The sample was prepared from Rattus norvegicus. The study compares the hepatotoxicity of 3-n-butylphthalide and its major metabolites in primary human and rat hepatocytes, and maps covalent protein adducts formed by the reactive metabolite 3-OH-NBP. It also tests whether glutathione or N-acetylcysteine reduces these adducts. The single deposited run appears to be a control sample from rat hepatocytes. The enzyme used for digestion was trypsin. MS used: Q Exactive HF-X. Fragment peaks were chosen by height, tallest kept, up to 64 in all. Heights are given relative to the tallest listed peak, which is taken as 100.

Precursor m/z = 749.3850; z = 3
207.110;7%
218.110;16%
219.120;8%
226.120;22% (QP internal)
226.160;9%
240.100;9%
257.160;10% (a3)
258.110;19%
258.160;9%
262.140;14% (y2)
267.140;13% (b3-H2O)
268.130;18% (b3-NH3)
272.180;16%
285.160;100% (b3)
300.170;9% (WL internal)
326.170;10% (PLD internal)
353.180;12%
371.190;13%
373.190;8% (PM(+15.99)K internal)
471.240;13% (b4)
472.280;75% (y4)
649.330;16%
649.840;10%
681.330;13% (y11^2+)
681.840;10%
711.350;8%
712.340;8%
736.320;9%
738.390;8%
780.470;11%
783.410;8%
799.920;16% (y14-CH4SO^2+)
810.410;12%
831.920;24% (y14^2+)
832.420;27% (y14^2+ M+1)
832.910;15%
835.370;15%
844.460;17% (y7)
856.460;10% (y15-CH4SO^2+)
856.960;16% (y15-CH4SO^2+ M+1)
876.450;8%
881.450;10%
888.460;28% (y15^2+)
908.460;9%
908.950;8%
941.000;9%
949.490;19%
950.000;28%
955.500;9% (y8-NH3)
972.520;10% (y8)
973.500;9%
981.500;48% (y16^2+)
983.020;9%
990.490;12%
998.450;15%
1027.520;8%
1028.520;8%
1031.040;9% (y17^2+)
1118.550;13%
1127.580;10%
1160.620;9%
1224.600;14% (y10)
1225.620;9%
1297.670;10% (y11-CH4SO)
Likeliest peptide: NAVWLSTIHHDQPM(+15.99)KPLDK (confidence 99%)
Molecular formula: C100H156N28O29S; Calculated mass: 2245.1314 Da; Precursor error: +0.8 ppm; Cleavages seen: 10 of 18; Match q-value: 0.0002